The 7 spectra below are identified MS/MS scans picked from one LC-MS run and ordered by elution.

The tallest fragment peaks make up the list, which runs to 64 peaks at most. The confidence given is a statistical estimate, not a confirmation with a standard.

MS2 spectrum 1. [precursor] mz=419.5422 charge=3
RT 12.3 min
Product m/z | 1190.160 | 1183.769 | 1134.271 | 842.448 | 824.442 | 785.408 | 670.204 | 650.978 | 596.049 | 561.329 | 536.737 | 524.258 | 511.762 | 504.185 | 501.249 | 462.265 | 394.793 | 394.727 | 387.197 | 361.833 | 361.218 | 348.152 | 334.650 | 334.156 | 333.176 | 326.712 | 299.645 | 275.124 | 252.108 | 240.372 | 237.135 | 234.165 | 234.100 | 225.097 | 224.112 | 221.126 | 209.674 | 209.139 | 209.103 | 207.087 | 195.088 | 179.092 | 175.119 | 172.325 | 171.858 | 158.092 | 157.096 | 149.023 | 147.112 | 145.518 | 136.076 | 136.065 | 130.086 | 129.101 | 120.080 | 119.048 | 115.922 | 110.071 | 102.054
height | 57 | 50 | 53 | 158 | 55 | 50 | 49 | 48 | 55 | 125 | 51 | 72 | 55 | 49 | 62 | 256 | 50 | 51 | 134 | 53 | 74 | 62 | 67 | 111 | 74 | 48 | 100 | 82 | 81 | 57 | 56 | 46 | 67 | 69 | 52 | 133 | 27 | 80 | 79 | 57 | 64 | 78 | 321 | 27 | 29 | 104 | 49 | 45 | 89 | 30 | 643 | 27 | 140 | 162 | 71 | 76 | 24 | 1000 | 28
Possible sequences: {"YGGHGSHVTSVR": "90%"}
Backbone bonds with an ion: 5 of 11
Identified fragments: 110.071 = Imm-H, 136.076 = Imm-Y, 158.092 = y1-17, 175.119 = y1, 195.088 = GH internal, 207.087 = SH-18 internal, 209.139 = HV-28 internal, 225.097 = SH internal, 237.135 = HV internal, 252.108 = GGH internal, 361.218 = y3, 462.265 = y4, 561.329 = y5, 824.442 = y8-18, 842.448 = y8

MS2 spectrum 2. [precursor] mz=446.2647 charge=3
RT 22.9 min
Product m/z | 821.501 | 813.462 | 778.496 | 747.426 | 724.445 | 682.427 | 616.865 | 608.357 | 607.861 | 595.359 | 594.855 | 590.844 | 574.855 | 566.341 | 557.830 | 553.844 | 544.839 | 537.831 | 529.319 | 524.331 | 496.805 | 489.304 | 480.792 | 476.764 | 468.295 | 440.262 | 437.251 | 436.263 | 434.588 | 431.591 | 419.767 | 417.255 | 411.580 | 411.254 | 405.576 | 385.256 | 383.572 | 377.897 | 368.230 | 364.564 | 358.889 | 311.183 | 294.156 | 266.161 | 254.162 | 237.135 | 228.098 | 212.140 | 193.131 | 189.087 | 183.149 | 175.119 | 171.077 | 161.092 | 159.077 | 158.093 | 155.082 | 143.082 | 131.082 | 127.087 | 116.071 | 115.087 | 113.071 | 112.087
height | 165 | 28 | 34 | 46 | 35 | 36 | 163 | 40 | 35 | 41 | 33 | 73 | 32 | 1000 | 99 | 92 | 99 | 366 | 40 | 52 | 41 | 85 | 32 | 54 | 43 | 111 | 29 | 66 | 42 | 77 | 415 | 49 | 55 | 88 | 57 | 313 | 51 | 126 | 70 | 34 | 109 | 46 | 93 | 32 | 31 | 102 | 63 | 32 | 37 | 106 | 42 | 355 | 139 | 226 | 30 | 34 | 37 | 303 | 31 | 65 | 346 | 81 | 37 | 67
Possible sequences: {"STGPRPSLRPLR": "90%"}
Backbone bonds with an ion: 6 of 11
Identified fragments: 112.087 = Imm-R-17, 127.087 = GP-28 internal, 131.082 = TG-28 internal, 155.082 = GP internal, 158.093 = y1-17, 159.077 = TG internal, 161.092 = a2, 171.077 = b2-18, 175.119 = y1, 189.087 = b2, 193.131 = y3^2+, 228.098 = b3-18, 254.162 = PR internal, 311.183 = GPR internal, 364.564 = y9^3+, 368.230 = y3-17, 383.572 = y10^3+, 385.256 = y3, 411.254 = y7-17^2+, 417.255 = y11^3+, 419.767 = y7^2+, 440.262 = prec-18^3+, 489.304 = y8-17^2+, 524.331 = y4-17, 537.831 = y9-17^2+, 566.341 = y10-17^2+, 574.855 = y10^2+, 616.865 = y11-17^2+, 724.445 = y6-17, 821.501 = y7-17

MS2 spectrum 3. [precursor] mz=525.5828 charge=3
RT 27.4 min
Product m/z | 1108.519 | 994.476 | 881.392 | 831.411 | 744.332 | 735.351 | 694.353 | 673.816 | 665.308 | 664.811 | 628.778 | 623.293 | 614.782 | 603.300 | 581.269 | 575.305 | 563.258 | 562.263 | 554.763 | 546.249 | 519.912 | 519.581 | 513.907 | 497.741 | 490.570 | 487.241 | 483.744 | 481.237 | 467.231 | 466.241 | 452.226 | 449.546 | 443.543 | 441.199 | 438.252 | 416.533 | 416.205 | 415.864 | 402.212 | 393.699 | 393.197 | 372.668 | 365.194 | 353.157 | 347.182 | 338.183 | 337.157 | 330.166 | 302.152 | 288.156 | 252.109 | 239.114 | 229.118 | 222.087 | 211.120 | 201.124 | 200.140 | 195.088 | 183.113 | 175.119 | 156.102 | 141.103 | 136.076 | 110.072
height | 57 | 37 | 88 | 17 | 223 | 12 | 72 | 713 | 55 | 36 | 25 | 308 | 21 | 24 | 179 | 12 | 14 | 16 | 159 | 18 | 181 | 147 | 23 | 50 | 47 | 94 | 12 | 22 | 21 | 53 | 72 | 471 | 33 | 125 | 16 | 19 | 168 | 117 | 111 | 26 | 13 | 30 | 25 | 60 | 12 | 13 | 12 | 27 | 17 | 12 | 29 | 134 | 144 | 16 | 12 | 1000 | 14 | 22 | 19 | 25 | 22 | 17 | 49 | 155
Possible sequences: {"DITHNIHYENYR": "99%"}
Backbone bonds with an ion: 11 of 11
Identified fragments: 110.072 = Imm-H, 136.076 = Imm-Y, 175.119 = y1, 201.124 = a2, 211.120 = TH-28 internal, 229.118 = b2, 239.114 = TH internal, 252.109 = HN internal, 330.166 = b3, 338.183 = y2, 353.157 = THN internal, 365.194 = HNI internal, 372.668 = y5^2+, 415.864 = y9^3+, 416.205 = b7^2+, 441.199 = y6^2+, 449.546 = y10^3+, 452.226 = y3, 466.241 = ITHN internal, 487.241 = y11^3+, 497.741 = b8^2+, 519.581 = prec-18^3+, 519.912 = prec-17^3+, 546.249 = y8-17^2+, 554.763 = y8^2+, 562.263 = b9^2+, 563.258 = b5-18, 581.269 = b5, 614.782 = y9-17^2+, 623.293 = y9^2+, 664.811 = y10-18^2+, 665.308 = y10-17^2+, 673.816 = y10^2+, 694.353 = b6, 744.332 = y5, 831.411 = b7, 881.392 = y6, 994.476 = b8, 1108.519 = y8

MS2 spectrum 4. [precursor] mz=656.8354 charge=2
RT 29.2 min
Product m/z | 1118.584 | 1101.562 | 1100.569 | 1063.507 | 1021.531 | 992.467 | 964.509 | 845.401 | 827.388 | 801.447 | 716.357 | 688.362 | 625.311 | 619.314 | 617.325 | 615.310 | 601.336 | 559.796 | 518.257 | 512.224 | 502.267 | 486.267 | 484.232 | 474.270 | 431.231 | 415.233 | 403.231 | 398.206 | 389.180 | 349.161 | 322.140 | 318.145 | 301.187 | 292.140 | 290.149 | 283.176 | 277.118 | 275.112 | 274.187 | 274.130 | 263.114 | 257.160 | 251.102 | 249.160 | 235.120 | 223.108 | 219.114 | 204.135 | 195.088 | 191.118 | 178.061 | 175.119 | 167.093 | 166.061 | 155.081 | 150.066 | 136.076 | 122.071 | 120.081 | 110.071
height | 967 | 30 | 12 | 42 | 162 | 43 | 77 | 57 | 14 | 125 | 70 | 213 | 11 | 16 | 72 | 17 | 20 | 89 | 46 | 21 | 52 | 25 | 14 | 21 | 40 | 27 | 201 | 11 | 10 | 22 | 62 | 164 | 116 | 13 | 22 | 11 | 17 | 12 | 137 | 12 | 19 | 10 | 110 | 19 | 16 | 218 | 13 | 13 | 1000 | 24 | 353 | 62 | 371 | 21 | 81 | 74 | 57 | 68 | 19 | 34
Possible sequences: {"GHPGYIAVDEVR": "99%"}
Backbone bonds with an ion: 10 of 11
Identified fragments: 110.071 = Imm-H, 136.076 = Imm-Y, 155.081 = PG internal, 167.093 = a2, 175.119 = y1, 195.088 = b2, 235.120 = HP internal, 257.160 = y2-17, 274.130 = b3-18, 274.187 = y2, 292.140 = b3, 318.145 = PGY internal, 349.161 = b4, 403.231 = y3, 431.231 = PGYI internal, 484.232 = a5, 502.267 = y9-18^2+, 512.224 = b5, 518.257 = y4, 559.796 = y10^2+, 601.336 = PGYIAV internal, 617.325 = y5, 619.314 = y11-18^2+, 625.311 = b6, 688.362 = y6, 801.447 = y7, 964.509 = y8, 1021.531 = y9, 1100.569 = y10-18, 1101.562 = y10-17, 1118.584 = y10
Probably mixed in: SYAFETQANPGK (2+, m/z 656.81): 204.135 = y2, 251.102 = b2, 301.187 = y3, 322.140 = b3, 415.233 = y4, 486.267 = y5

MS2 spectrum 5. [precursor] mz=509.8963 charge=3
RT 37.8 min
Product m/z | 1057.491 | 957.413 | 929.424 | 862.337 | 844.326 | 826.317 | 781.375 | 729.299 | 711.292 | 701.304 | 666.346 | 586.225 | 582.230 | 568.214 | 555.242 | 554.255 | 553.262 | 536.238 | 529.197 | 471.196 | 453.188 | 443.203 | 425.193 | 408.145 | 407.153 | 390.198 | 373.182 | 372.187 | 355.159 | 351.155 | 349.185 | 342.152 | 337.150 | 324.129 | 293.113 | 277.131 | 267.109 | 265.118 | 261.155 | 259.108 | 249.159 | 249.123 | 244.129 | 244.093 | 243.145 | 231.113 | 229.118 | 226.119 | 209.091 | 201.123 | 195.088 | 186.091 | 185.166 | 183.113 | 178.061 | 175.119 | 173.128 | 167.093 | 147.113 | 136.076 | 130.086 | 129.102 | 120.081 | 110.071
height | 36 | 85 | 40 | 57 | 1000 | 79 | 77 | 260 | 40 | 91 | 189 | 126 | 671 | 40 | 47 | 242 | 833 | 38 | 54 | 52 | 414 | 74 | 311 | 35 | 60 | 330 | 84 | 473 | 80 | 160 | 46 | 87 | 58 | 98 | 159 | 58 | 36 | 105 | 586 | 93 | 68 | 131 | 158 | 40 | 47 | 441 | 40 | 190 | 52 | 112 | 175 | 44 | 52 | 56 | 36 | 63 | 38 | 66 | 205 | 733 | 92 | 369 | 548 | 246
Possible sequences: {"EFGHEFDLYENK": "99%"}
Backbone bonds with an ion: 7 of 11
Identified fragments: 110.071 = Imm-H, 120.081 = Imm-F, 129.102 = y1-18, 130.086 = y1-17, 136.076 = Imm-Y, 147.113 = y1, 167.093 = GH-28 internal, 195.088 = GH internal, 201.123 = DL-28 internal, 229.118 = DL internal, 243.145 = y2-18, 244.093 = EN internal, 244.129 = y2-17, 249.123 = a2, 259.108 = b2-18, 261.155 = y2, 265.118 = YE-28 internal, 267.109 = HE internal, 277.131 = y4^2+, 293.113 = YE internal, 324.129 = GHE internal, 372.187 = y3-18, 390.198 = y3, 407.153 = YEN internal, 443.203 = a4, 453.188 = b4-18, 471.196 = b4, 536.238 = y4-17, 553.262 = y4, 582.230 = b5-18, 666.346 = y5, 729.299 = b6-18, 781.375 = y6, 844.326 = b7-18, 862.337 = b7, 957.413 = b8-18, 1057.491 = y8

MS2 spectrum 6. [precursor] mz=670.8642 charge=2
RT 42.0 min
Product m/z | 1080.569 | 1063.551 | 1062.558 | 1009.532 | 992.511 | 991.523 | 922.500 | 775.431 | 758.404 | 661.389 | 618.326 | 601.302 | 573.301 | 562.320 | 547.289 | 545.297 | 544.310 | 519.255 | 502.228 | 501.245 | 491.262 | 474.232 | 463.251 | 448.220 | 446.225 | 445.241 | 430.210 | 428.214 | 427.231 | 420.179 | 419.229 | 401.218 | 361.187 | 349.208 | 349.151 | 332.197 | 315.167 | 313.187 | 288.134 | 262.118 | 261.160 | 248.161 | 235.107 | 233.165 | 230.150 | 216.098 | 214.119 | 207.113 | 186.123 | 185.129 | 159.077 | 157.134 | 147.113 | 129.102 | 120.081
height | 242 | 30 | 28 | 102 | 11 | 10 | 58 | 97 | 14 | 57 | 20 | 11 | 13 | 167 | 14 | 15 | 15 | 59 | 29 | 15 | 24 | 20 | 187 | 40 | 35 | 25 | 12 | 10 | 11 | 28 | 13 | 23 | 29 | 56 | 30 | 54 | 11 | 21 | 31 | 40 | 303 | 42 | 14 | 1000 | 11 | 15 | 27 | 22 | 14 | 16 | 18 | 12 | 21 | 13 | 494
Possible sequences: {"FIASFNVVNTTK": "99%"}
Backbone bonds with an ion: 10 of 11
Identified fragments: 120.081 = Imm-F, 129.102 = y1-18, 147.113 = y1, 157.134 = IA-28 internal, 159.077 = AS internal, 185.129 = IA internal, 186.123 = NV-28 internal, 207.113 = SF-28 internal, 214.119 = NV internal, 216.098 = NT internal, 230.150 = y2-18, 233.165 = a2, 235.107 = SF internal, 248.161 = y2, 261.160 = b2, 262.118 = FN internal, 313.187 = NVV internal, 315.167 = VNT internal, 332.197 = b3, 349.151 = SFN internal, 349.208 = y3, 361.187 = FNV internal, 401.218 = b4-18, 419.229 = b4, 427.231 = NVVN internal, 445.241 = y4-18, 446.225 = y4-17, 448.220 = SFNV internal, 463.251 = y4, 544.310 = y5-18, 545.297 = y5-17, 562.320 = y5, 661.389 = y6, 758.404 = y7-17, 775.431 = y7, 922.500 = y8, 991.523 = y9-18, 1009.532 = y9, 1062.558 = y10-18, 1063.551 = y10-17, 1080.569 = y10

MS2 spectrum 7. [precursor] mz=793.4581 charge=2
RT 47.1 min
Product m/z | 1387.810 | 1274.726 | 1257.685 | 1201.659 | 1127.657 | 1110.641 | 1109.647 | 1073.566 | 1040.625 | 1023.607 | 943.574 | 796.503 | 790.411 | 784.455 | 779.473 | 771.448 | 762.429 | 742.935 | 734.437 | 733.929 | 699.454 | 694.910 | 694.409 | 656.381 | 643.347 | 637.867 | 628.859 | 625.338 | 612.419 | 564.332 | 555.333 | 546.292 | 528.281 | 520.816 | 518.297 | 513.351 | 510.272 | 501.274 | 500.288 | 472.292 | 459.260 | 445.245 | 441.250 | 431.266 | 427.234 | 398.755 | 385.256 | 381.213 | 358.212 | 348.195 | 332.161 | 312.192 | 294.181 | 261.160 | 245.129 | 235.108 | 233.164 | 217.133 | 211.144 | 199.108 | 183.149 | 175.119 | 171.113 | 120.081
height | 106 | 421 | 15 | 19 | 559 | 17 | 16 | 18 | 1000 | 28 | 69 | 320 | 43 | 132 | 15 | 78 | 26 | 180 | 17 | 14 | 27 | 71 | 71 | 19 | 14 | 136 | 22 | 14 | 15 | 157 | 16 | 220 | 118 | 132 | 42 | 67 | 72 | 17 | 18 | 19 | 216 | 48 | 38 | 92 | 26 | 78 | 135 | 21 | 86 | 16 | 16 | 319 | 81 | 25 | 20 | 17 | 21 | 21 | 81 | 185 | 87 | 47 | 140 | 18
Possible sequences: {"TPIFSPFPSVKPLR": "99%"}
Backbone bonds with an ion: 12 of 13
Identified fragments: 120.081 = Imm-F, 171.113 = a2, 175.119 = y1, 183.149 = PI-28 internal, 199.108 = b2, 211.144 = PI internal, 217.133 = PF-28 internal, 233.164 = IF-28 internal, 235.108 = FS internal, 245.129 = PF internal, 261.160 = IF internal, 294.181 = b3-18, 312.192 = b3, 332.161 = FSP internal, 348.195 = IFS internal, 358.212 = PIF internal, 385.256 = y3, 398.755 = y7^2+, 431.266 = a4, 441.250 = b4-18, 445.245 = PIFS internal, 459.260 = b4, 472.292 = y8^2+, 513.351 = y4, 518.297 = a5, 520.816 = y9^2+, 528.281 = b5-18, 546.292 = b5, 564.332 = y10^2+, 612.419 = y5, 625.338 = b6-18, 628.859 = y11-18^2+, 637.867 = y11^2+, 643.347 = b6, 656.381 = PFPSVK internal, 694.409 = y12^2+, 694.910 = y12^2+ 13C, 699.454 = y6, 733.929 = y13-18^2+, 734.437 = y13-18^2+ 13C, 742.935 = y13^2+, 779.473 = y7-17, 784.455 = prec-18^2+, 790.411 = b7, 796.503 = y7, 943.574 = y8, 1023.607 = y9-17, 1040.625 = y9, 1073.566 = b10, 1109.647 = y10-18, 1110.641 = y10-18 13C, 1127.657 = y10, 1201.659 = b11, 1274.726 = y11, 1387.810 = y12

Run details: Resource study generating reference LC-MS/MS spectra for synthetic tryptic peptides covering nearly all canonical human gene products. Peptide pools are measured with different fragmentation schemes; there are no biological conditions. Fragmentation was carried out by HCD. These are synthetic peptides, not a digest.